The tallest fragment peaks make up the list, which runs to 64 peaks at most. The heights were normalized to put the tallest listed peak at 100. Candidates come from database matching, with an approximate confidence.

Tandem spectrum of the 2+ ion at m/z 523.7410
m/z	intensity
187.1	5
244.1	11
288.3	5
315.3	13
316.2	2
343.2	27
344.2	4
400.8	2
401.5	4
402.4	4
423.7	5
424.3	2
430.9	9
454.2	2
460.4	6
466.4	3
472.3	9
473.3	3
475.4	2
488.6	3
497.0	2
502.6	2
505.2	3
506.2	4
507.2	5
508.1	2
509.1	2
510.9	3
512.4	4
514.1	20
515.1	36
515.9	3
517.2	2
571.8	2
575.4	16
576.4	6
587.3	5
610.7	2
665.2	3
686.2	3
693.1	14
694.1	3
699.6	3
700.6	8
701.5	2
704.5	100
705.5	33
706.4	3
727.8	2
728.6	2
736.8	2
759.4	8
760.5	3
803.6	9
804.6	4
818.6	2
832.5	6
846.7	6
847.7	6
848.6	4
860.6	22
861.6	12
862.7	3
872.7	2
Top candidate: DAGVEDGDLR
Match probability: 99%
Modified residues: none; Calculated mass: 1045.4676 Da; Error: -0.2 ppm; Share of listed intensity explained: 67%; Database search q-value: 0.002; From protein: Uncharacterized protein (SELMODRAFT_448649, D8T8X4); Protein's organism: Selaginella moellendorffii; Observed mass: 1045.467 Da
Annotation:
460.4 y_4+
575.4 y_5+ +D
704.5 y_6+ +E
803.6 y_7+ +V
860.6 y_8+ +G
430.9 y_8++
187.1 b_2+ +DA
244.1 b_3+ +G
343.2 b_4+ +V
472.3 b_5+ +E
587.3 b_6+ +D
759.4 b_8+ +GD
454.2 b_5-H2O+
315.3 a_4+
515.1 prec-H2O++
473.3 b_5+ M+1
576.4 y_5+ M+1
705.5 y_6+ M+1
760.5 b_8+ M+1
804.6 y_7+ M+1
861.6 y_8+ M+1

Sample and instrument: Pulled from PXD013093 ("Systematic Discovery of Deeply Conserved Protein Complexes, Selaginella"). Sample: Selaginella moellendorffii. Recorded for this sample: run type: fraction series; material: green tissue; extract: native protein extract, size exclusion chromatography; fraction: SEC fraction 05. Digest: trypsin. The measurements were made on Orbitrap Fusion Lumos. Fragments were measured at unit resolution, so match them within 0.5 m/z.